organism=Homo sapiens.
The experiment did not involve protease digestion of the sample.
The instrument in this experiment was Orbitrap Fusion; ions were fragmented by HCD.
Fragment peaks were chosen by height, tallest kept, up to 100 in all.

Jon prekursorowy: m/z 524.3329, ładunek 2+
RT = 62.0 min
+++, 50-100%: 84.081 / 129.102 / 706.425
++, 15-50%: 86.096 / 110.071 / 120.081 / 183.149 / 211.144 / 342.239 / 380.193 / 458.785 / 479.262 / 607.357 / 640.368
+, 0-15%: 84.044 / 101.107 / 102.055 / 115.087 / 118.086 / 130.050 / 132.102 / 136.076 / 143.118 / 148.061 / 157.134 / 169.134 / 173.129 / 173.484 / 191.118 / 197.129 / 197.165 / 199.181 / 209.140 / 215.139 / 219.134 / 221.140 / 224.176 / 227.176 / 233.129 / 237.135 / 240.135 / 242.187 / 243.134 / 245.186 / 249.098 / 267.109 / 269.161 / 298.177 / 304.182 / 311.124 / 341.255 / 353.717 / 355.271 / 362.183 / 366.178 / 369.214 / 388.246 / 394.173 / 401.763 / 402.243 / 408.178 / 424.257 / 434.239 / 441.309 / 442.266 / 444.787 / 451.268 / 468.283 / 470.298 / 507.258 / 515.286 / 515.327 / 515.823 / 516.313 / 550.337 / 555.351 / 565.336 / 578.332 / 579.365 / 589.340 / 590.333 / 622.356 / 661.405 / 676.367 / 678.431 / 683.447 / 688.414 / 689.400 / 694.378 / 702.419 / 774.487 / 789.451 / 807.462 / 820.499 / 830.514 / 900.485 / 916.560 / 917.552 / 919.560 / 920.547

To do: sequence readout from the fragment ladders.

The precursor m/z of 524.3329 at charge 2+ translates to a neutral mass of 1046.651 Da.

y ladder (C-terminus first), start = water + proton (19.018):
y1 132.102: +113.084 = L/I
y2 245.186: +113.084 = L/I
y3 342.239: +97.053 = P
y4 441.309: +99.070 = V
y? 820.499: +379.190 = residues not identified by this step
y? 919.560: +99.061 = V
Whole peptide (MH+) minus the last y ion: 128.10 = K

The b series is read from the N-terminus and starts from a proton (1.007):
b? 341.255: +340.248 = residues not identified by this step
b? 470.298: +129.043 = E
b? 607.357: +137.059 = H
b? 706.425: +99.068 = V
b? 916.560: +210.135 = a mass that would fit L/I + P
From the final b ion to the whole peptide (MH+ minus water): 113.09 = L/I

From b 341.255, y 820.499 and the neutral mass: 113.09 = L/I

Result: KVLEHVPLL, 1046.649 Da (calculated). The mass differences alone cannot distinguish L from I.

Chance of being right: 99%
Peak identities: 84.044: E-H2O immonium, 84.081: K-NH3 immonium, 86.096: L/I immonium, 101.107: a1, 102.055: E immonium, 110.071: H immonium, 132.102: y1, 211.144: b2-NH3, 227.176: y2-H2O, 245.186: y2, 304.182: b5++, 341.255: b3, 342.239: y3, 353.717: b6++, 362.183: internal LEH-H2O, 366.178: internal EHV, 380.193: internal LEH, 402.243: b7++, 441.309: y4, 458.785: b8++, 470.298: b4, 479.262: internal VLEH, 515.327: precursor-H2O++, 515.823: precursor-NH3++, 579.365: a5, 590.333: b5-NH3, 607.357: b5, 678.431: a6, 688.414: b6-H2O, 689.400: b6-NH3, 706.425: b6, 820.499: y7, 916.560: b8, 919.560: y8
Looks chimeric with: KLLEKAFSI/2 at m/z 524.82, with 219.134: y2, 242.187: b2, 355.271: b3, 565.336: y5, 683.447: b6, 694.378: y6, 807.462: y7, 830.514: b7, 917.552: b8, 920.547: y8